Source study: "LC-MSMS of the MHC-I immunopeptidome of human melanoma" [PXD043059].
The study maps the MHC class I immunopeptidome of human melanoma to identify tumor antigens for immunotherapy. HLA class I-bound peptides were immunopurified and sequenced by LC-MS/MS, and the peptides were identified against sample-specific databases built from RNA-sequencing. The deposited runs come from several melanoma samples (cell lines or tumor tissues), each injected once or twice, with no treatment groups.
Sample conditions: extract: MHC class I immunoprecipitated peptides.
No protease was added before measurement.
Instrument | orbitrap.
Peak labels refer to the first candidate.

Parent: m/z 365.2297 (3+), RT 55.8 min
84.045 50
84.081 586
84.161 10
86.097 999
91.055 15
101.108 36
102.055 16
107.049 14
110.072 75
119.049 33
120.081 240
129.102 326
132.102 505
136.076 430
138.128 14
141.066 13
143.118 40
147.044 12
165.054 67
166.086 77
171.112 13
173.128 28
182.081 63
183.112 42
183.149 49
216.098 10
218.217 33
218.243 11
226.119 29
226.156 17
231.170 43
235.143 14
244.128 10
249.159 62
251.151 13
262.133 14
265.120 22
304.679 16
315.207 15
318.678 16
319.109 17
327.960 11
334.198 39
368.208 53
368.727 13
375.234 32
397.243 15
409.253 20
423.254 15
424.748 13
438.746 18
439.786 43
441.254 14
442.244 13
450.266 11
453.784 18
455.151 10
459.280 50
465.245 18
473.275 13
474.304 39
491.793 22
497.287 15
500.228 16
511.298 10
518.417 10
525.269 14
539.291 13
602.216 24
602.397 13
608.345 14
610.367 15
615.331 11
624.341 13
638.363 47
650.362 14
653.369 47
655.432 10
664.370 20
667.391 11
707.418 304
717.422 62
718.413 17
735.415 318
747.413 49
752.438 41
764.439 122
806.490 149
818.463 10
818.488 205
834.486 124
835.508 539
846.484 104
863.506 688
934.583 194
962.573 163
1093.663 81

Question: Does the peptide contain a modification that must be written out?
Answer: No.

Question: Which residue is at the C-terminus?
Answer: L/I, that is, leucine or isoleucine.

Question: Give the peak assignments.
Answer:
84.08: imm K-NH3
86.10: imm L/I
101.11: a1
132.10: y1
226.16: b2
231.17: y2
334.20: b6^2
423.25: b8-H2O^2
473.28: b9-NH3^2
539.29: int. PIDRG
610.37: b5
650.36: b6-NH3
667.39: b6
747.41: b7-NH3
764.44: b7
835.51: a8
846.48: b8-NH3
863.51: b8
934.58: a9
962.57: b9

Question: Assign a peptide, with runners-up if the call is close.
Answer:
* KPIDRGPVVL, probability 0.99
Likely interfering peptide: VYIDKVRSL (3+), giving y3 375.23, y4 474.30, y5 602.40, y6 717.42, b6 718.41